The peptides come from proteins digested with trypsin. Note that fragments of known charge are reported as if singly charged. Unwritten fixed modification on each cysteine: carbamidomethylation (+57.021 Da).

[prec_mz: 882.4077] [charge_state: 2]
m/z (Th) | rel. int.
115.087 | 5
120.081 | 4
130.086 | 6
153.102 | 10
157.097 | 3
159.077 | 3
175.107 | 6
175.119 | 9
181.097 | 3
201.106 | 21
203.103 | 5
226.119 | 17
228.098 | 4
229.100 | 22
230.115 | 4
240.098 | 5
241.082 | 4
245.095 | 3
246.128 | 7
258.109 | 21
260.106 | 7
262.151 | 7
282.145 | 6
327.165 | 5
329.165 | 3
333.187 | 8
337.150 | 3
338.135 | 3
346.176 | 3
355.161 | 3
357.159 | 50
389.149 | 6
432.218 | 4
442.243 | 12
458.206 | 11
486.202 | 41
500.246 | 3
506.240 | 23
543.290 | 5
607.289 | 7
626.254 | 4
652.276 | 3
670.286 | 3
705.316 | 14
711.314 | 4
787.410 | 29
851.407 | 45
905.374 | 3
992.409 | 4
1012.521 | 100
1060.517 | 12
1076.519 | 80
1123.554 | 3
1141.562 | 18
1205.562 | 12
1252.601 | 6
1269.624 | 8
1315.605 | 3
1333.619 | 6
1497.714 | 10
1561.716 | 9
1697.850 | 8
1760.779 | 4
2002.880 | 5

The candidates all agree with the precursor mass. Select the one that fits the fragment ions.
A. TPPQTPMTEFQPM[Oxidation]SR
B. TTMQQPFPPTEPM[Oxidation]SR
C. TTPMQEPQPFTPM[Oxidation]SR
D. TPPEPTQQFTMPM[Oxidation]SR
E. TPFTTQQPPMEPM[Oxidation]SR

Best fit: C
Number of matched b and y ions: 3 for A, 5 for B, 10 for C, 3 for D and 4 for E.

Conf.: 0.95
Ion assignments: 1012.521 -> y(9)-CH4SO+, 1076.519 -> y(9)+, 357.159 -> internal PMQ, 851.407 -> y(7)+, 486.202 -> internal PMQE, 787.410 -> y(7)-CH4SO+, 506.240 -> y(4)+, 1141.562 -> y(10)-CH4SO+, 442.243 -> y(4)-CH4SO+, 1205.562 -> y(10)+, 458.206 -> internal TPMQ, 1497.714 -> y(13)-CH4SO+, 175.119 -> y(1)+, 1561.716 -> y(13)+, 1269.624 -> y(11)-CH4SO+, 607.289 -> y(5)+, 262.151 -> y(2)+, 282.145 -> b(3)-H2O+, 1333.619 -> y(11)+, 389.149 -> internal MQE, 175.107 -> a(2)+, 543.290 -> y(5)-CH4SO+, 203.103 -> b(2)+, 711.314 -> internal PMQEPQ, 120.081 -> F immonium, 355.161 -> internal QEP, 337.150 -> internal QEP-H2O, 346.176 -> internal PFT, 670.286 -> b(6)-H2O+, 1315.605 -> y(11)-H2O+